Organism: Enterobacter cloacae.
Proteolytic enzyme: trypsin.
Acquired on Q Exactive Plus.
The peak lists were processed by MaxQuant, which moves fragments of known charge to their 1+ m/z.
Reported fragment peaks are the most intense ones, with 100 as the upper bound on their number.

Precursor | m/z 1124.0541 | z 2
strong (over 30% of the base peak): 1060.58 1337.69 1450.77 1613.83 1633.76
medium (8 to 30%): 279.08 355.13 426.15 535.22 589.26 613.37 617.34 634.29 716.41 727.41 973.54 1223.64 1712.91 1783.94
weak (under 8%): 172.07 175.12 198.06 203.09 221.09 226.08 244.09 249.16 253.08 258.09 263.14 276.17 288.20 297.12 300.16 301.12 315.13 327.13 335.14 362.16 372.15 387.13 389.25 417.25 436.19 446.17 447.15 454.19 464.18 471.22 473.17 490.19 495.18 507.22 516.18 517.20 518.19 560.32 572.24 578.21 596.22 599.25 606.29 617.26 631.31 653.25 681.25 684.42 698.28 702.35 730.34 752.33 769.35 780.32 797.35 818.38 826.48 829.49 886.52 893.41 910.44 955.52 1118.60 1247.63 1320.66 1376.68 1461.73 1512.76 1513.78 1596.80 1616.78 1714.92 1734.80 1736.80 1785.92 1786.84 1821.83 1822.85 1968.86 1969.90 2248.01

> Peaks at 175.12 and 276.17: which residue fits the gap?
The gap equals 101.05 and corresponds to threonine (T), which has a residue mass of 101.05.

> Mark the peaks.
y1 +R 175.12, y2 +T 276.17, y3 +I 389.25, y5 +GN 560.32, y6 +G 617.34, y7 +V 716.41, y8 +I 829.49, y9 +G 886.52, y10 +S 973.54, y11 +S 1060.58, y12 +Y 1223.64, y13 +N 1337.69, y14 +I 1450.77, y15 +Y 1613.83, y16 +V 1712.91, y17 +A 1783.94, b2 +YG 221.09, b3 +N 335.14, b4 +E 464.18, b5 +A 535.22, b6 +V 634.29, b7 +Y 797.35, b8 +I 910.44, y13-17 1320.66, y15-17 1596.80, b2-18 203.09, b4-18 446.17, b4-17 447.15, b5-18 517.20, b5-17 518.19, b6-17 617.26, b7-17 780.32, b8-17 893.41, a4 436.19, a5 507.22, a6 606.29, a7 769.35, int(GN) 172.07, int(NE-18) 226.08, int(NE) 244.09, int(VY) 263.14, int(NEA-18) 297.12, int(EAV) 300.16, int(GNE) 301.12, int(NEA) 315.13, int(GNEA) 372.15

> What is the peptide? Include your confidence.
YGNEAVYINYSSGIVGGNITR [0.99]

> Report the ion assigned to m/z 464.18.
For m/z 464.18, the assignment is b4: the first 4 residues (YGNE), charge 1+.